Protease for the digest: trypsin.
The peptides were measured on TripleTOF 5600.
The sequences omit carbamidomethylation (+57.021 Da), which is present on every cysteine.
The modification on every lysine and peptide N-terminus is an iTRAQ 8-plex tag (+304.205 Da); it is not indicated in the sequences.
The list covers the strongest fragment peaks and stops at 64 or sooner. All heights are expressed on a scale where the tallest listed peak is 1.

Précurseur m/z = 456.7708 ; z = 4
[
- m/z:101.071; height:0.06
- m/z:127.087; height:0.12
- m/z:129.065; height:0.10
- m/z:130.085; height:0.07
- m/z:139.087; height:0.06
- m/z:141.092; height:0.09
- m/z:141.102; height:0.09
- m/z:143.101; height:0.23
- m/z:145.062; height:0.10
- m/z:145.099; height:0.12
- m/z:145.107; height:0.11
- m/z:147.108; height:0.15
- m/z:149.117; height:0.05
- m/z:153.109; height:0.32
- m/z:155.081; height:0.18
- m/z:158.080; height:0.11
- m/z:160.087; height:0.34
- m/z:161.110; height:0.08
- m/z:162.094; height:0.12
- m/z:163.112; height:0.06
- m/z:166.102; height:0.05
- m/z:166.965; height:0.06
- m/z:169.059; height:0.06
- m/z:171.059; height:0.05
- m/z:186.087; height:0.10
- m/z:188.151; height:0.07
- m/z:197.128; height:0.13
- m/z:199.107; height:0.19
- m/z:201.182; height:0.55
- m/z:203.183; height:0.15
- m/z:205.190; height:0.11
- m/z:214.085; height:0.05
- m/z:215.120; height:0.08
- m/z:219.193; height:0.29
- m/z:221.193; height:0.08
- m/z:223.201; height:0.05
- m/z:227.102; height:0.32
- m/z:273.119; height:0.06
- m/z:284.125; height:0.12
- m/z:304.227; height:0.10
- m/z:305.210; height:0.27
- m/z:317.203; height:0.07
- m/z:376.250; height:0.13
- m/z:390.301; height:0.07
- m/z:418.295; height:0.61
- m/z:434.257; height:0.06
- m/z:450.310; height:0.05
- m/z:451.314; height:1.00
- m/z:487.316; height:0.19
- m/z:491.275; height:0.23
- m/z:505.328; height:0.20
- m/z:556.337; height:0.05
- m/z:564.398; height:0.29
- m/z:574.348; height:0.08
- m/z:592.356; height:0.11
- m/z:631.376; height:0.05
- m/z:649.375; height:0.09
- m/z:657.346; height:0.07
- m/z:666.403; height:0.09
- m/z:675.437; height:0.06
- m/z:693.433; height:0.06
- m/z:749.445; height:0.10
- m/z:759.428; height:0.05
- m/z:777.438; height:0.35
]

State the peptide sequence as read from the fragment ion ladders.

The precursor appears at m/z 456.7708 with charge 4+; its neutral mass is 1823.054 Da.

y fragments, read from the C-terminus, starting with one water and one proton (19.018):
y1 451.314: +432.296 = K(+304.21)
y2 564.398: +113.084 = L/I
y3 693.433: +129.035 = E
Last y ion to whole peptide (MH+): 1130.63 = an open gap

Beginning at a proton (1.007), read the b ions from the N-terminus:
b1 418.295: +417.288 = L/I with the terminal +304.21
b2 505.328: +87.033 = S
b3 592.356: +87.028 = S
b4 649.375: +57.019 = G
b5 777.438: +128.063 = Q

Across the two ladders, b 777.438 to the complement of y 693.433: 354.20 = an open gap

These singly charged ions give only part of the sequence: LSSGQ[gap 354.20]ELK. Any L could be I.

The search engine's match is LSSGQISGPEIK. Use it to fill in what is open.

- ISGP: calculated 354.190, observed 354.20
The whole peptide comes to 1823.061 Da, against 1823.054 measured.

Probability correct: 99%
Fragment assignments: 101.071: imm Q | 273.119: int(SGQ) | 284.125: int(GPE) | 305.210: cleaved tag | 390.301: a1 | 418.295: b1 | 451.314: y1 | 487.316: b2-H2O | 505.328: b2 | 564.398: y2 | 574.348: b3-H2O | 592.356: b3 | 631.376: b4-H2O | 649.375: b4 | 675.437: y3-H2O | 693.433: y3 | 749.445: a5 | 759.428: b5-H2O | 777.438: b5